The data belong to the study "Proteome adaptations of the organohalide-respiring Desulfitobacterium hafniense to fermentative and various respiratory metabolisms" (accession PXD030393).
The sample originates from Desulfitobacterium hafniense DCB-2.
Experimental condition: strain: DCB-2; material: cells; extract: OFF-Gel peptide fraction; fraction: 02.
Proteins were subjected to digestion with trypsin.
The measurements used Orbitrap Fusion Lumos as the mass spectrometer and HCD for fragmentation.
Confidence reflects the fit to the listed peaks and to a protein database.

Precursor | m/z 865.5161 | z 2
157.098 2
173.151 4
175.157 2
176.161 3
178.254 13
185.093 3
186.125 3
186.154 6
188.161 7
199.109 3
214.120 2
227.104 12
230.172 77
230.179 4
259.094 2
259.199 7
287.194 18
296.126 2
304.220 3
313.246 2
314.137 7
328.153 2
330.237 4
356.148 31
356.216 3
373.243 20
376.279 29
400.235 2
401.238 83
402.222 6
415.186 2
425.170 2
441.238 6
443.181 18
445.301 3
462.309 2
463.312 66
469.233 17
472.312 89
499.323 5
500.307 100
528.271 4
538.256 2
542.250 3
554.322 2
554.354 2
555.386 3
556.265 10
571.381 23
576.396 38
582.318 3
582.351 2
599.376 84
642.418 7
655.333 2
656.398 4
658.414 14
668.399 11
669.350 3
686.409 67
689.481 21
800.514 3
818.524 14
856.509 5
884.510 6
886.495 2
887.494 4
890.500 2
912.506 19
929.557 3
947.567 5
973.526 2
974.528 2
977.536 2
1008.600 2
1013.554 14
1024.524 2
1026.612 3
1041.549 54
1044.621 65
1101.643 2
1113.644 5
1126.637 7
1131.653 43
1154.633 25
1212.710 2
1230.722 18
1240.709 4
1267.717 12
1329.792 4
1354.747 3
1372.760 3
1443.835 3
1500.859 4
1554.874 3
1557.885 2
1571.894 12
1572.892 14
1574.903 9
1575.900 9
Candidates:
  (tmt)-GNVVSPEEIISK(tmt) (almost certain, 99%)
Elemental formula: C71[13C]8H134N16[15N]2O24 | Precursor error: +8.6 ppm | Matched intensity: 86% | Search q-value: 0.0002 | From protein: Leucine--tRNA ligase (leuS, B8FUR3) | Species: Desulfitobacterium hafniense | Precursor neutral mass: 1729.018 Da
Explained peaks:
157.098	int(SP-CO)
185.093	int(SP)
186.125	int(NV-CO)
199.109	int(PE-CO)
214.120	int(NV)
227.104	int(PE)
230.172	cleaved tag
259.094	int(EE)
259.199	a1
287.194	b1
296.126	int(SPE-H2O)
314.137	int(SPE)
356.148	int(PEE)
373.243	a2
376.279	y1
401.238	b2
443.181	int(SPEE)
445.301	y2-H2O
463.312	y2
469.233	int(PEEI)
472.312	a3
500.307	b3
571.381	a4
576.396	y3
582.318	int(PEEII)
582.351	b4-NH3
599.376	b4
656.398	y10-H2O++
658.414	a5
668.399	b5-H2O
669.350	int(PEEIIS)
686.409	b5
689.481	y4
800.514	y5-H2O
818.524	y5
856.509	precursor-H2O++
884.510	a7
912.506	b7
929.557	y6-H2O
947.567	y6
1013.554	a8
1024.524	b8-NH3
1026.612	y7-H2O
1041.549	b8
1044.621	y7
1113.644	y8-H2O
1126.637	a9
1131.653	y8
1154.633	b9
1212.710	y9-H2O
1230.722	y9
1267.717	b10
1329.792	y10
1354.747	b11
1443.835	y11